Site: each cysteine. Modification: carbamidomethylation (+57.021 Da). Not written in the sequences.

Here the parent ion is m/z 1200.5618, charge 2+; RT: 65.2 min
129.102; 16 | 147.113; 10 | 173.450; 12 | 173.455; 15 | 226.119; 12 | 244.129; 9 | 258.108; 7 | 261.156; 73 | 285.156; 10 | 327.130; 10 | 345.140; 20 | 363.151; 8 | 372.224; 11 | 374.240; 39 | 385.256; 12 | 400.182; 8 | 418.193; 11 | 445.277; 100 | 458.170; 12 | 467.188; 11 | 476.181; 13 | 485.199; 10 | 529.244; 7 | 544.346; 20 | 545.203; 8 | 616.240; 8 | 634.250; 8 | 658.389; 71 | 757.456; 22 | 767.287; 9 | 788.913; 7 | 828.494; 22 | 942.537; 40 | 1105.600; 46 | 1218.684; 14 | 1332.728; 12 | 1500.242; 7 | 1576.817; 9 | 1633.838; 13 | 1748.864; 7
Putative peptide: SSTSMSADGPM[Oxidation]NLYNAVNVAINK (confidence 0.99)
Chemical formula: C99H162N28O37S2 | Matched intensity: 80% | Bond coverage: 16 of 22 | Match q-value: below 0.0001 | Protein match: L-asparagine amidohydrolase (ansA, A0AA86AQI4) | Species: Sulfurospirillum multivorans | Measured neutral mass: 2399.109 Da
Peaks accounted for: [(147.11, "y1 +K"), (261.16, "y2 +N"), (374.24, "y3 +I"), (445.28, "y4 +A"), (544.35, "y5 +V"), (658.39, "y6 +N"), (757.46, "y7 +V"), (828.49, "y8 +A"), (942.54, "y9 +N"), (1105.60, "y10 +Y"), (1218.68, "y11 +L"), (1332.73, "y12 +N"), (1576.82, "y14 +PM[Oxidation]"), (788.91, "y14(2+)"), (1633.84, "y15 +G"), (1748.86, "y16 +D"), (363.15, "b4"), (767.29, "b8"), (129.10, "y1-H2O"), (244.13, "y2-NH3"), (258.11, "b3-H2O"), (345.14, "b4-H2O"), (476.18, "b5-H2O"), (634.25, "b7-H2O"), (285.16, "internal NAV")]

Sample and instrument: The study's record names Sulfurospirillum multivorans and Sulfurospirillum cavolei NBRC 109482. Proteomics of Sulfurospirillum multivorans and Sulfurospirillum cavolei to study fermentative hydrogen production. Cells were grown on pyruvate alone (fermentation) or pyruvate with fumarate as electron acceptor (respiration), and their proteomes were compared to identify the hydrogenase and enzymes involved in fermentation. Recorded for this sample: material: cells; extract: crude extract, short SDS gel cleanup. The peptides result from digestion with trypsin. The instrument in this experiment was Orbitrap Fusion; ions were fragmented by HCD.